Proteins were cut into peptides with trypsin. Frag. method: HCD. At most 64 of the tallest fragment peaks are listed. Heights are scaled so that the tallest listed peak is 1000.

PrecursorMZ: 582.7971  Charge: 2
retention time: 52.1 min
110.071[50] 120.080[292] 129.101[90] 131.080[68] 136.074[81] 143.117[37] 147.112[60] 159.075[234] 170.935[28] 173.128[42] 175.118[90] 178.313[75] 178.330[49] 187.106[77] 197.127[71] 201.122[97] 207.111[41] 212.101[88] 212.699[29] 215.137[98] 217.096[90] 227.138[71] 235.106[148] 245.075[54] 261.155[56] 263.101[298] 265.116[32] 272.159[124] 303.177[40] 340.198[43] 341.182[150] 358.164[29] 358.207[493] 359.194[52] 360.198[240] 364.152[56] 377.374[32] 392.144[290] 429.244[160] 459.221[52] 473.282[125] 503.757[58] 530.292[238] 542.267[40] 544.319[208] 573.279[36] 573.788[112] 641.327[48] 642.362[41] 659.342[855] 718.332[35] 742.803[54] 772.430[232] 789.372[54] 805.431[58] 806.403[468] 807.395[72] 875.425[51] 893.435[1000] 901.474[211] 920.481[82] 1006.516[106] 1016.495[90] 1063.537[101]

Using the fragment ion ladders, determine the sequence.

For precursor m/z 582.7971 and charge 2+: neutral mass 1163.580 Da.

For the y series, read from the C-terminus and start from water plus a proton (19.018):
y1 147.112: +128.094 = K
y2 261.155: +114.043 = N
y3 358.207: +97.052 = P
y4 429.244: +71.037 = A
y5 530.292: +101.048 = T
y6 659.342: +129.050 = E
y7 806.403: +147.061 = F
y8 893.435: +87.032 = S
y9 1006.516: +113.081 = L/I
y10 1063.537: +57.021 = G
Gap between the last y ion and the whole peptide (MH+): 101.05 = T

b ladder (N-terminus first), start = proton (1.007):
b2 159.075: +158.068 = a gap, perhaps A + S, or G + T
b3 272.159: +113.084 = L/I
b4 359.194: +87.035 = S
b 807.395: +448.201 = residues left unassigned
MH+ minus water minus the last b ion: 339.18 = residues left unassigned

Peptide match TGLSFETAPNK; calc. mass 1163.582 Da. The ladders do not distinguish L from I.

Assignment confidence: near certain, 99%
Marked peaks:
m/z 147.112: y1
m/z 261.155: y2
m/z 358.207: y3
m/z 429.244: y4
m/z 530.292: y5
m/z 659.342: y6
m/z 806.403: y7
m/z 893.435: y8
m/z 1006.516: y9
m/z 503.757: y9++
m/z 1063.537: y10
m/z 159.075: b2
m/z 272.159: b3
m/z 359.194: b4
m/z 807.395: b8
m/z 129.101: y1-H2O
m/z 340.198: y3-H2O
m/z 641.327: y6-H2O
m/z 875.425: y8-H2O
m/z 341.182: b4-H2O
m/z 718.332: b7-H2O
m/z 789.372: b8-H2O
m/z 131.080: a2
m/z 573.788: p-H2O++
m/z 173.128: LS-CO internal
m/z 201.122: LS internal
m/z 207.111: SF-CO internal
m/z 212.101: PN internal
m/z 217.096: SF-H2O internal
m/z 235.106: SF internal
m/z 364.152: SFE internal
m/z 120.080: imm(F)